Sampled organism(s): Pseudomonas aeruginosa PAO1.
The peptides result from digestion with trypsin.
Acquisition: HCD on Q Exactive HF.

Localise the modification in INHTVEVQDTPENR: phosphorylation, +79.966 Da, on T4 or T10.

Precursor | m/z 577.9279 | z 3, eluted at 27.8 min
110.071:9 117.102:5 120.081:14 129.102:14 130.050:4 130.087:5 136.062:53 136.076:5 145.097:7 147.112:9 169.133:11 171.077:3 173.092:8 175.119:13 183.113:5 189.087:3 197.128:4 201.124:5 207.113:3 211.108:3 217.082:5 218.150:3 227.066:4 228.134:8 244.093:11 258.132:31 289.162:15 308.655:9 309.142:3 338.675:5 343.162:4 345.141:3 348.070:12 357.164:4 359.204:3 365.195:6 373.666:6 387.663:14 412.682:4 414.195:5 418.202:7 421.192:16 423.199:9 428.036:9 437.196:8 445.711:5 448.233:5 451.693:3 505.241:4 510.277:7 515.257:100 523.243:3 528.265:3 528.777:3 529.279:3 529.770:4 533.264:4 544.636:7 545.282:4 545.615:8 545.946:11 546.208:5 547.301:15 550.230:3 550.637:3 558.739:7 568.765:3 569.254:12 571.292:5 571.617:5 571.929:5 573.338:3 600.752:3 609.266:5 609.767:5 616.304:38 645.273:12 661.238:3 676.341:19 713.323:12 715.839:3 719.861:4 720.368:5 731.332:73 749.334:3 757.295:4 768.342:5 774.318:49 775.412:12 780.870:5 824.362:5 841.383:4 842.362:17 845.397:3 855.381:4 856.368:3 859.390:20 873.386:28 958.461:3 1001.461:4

The modification resides on T4; written in full, INHT(ph)VEVQDTPENR. The ion evidence from y5 at 616.304, y6 at 731.332 and b6 at 774.318 matches a modified T4 and not a modification on T10.

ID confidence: 0.99
Assigned peaks: 110.071 = H immonium; 175.119 = y1; 189.087 = int DT-CO; 211.108 = b2-NH3; 217.082 = int DT; 228.134 = b2; 244.093 = int QD; 258.132 = y4²⁺; 289.162 = y2; 308.655 = y5²⁺; 338.675 = b6-H3PO4²⁺; 343.162 = int VQD; 345.141 = int QDT; 357.164 = y6-H2O²⁺; 365.195 = b3; 387.663 = b6²⁺; 418.202 = y3; 421.192 = y7-H2O²⁺; 437.196 = b7²⁺; 448.233 = b4-H3PO4; 515.257 = y4; 546.208 = b4; 547.301 = b5-H3PO4; 550.230 = b9-NH3²⁺; 558.739 = b9²⁺; 571.929 = precursor-H2O³⁺; 600.752 = b10-NH3²⁺; 609.266 = b10²⁺; 609.767 = b10²⁺ iso1; 616.304 = y5; 645.273 = b5; 676.341 = b6-H3PO4; 713.323 = y6-H2O; 731.332 = y6; 757.295 = b6-NH3; 774.318 = b6; 775.412 = b7-H3PO4; 841.383 = y7-H2O; 842.362 = y7-NH3; 845.397 = a7; 855.381 = b7-H2O; 859.390 = y7; 873.386 = b7; 958.461 = y8